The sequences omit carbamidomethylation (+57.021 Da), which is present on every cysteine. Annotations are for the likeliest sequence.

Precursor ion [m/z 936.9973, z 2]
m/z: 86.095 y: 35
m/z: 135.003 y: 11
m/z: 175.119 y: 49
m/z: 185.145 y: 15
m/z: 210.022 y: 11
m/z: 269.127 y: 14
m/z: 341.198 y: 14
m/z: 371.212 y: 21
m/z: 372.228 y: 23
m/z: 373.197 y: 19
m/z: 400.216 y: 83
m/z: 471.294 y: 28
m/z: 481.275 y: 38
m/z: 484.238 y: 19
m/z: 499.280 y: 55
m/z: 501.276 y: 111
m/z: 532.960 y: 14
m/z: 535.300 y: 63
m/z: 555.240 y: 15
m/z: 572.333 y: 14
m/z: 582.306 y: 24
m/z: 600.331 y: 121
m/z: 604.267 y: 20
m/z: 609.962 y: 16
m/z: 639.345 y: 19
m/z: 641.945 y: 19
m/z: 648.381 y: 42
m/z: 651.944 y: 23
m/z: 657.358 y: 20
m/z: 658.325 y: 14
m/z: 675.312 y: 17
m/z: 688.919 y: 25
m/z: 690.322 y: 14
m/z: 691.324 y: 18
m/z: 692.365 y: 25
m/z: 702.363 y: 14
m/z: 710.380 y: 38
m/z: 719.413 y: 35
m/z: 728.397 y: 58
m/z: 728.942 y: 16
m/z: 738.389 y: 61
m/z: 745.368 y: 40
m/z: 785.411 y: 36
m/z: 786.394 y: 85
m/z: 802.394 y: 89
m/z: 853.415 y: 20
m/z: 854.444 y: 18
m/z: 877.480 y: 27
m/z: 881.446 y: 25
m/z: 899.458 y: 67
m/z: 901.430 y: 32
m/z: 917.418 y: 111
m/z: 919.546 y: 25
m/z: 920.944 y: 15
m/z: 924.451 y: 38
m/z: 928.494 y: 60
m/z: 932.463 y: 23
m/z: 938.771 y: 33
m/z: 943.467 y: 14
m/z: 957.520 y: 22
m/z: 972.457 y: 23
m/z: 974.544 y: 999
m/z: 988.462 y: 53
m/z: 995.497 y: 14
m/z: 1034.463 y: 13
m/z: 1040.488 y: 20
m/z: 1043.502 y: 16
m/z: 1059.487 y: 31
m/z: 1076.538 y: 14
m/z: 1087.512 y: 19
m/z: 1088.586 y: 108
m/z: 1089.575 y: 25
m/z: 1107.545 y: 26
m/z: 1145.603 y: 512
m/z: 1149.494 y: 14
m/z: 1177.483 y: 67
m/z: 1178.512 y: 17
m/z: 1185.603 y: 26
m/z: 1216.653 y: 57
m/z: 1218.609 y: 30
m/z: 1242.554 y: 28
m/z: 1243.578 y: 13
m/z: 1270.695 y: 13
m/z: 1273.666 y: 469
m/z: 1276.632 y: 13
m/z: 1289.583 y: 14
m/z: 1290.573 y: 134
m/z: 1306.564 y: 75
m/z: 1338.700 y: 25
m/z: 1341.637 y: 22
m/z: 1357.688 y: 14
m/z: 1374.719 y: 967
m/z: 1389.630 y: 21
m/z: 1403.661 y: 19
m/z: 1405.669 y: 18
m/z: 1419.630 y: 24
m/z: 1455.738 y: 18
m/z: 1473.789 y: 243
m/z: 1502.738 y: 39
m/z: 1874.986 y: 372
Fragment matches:
86.095 → imm L/I
175.119 → y1
269.127 → b4-H2O
400.216 → b5
471.294 → a6
481.275 → b6-H2O
499.280 → b6
535.300 → y4
600.331 → b7
639.345 → b8-H2O
648.381 → y5
657.358 → b8
710.380 → b9-H2O
719.413 → y6
728.397 → b9
785.411 → b10
877.480 → y8
881.446 → b11-H2O
899.458 → b11
928.494 → prec-NH3²⁺
957.520 → y9-NH3
974.544 → y9
1088.586 → y10
1145.603 → y11
1216.653 → y12
1273.666 → y13
1338.700 → b16
1357.688 → y14-NH3
1374.719 → y14
1473.789 → y15
Best candidate: GATGLVTGAGNPSAAINFVR 99%
Elemental formula: C81H133N25O26
Precursor mass error: -2.8 ppm
Intensity explained: 65%
Backbone bonds with an ion: 12 of 19
Precursor neutral mass: 1871.980 Da
Residues whose order the peaks leave open: G1-L5, S13-A14, N17-V19

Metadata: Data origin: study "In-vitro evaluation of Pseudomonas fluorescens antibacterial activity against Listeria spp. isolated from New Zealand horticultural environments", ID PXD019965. Origin (species): Pseudomonas fluorescens. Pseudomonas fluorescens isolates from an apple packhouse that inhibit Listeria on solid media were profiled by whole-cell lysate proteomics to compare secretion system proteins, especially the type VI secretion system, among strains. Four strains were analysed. The digest was prepared with trypsin. Mass spectrometer: TripleTOF 6600.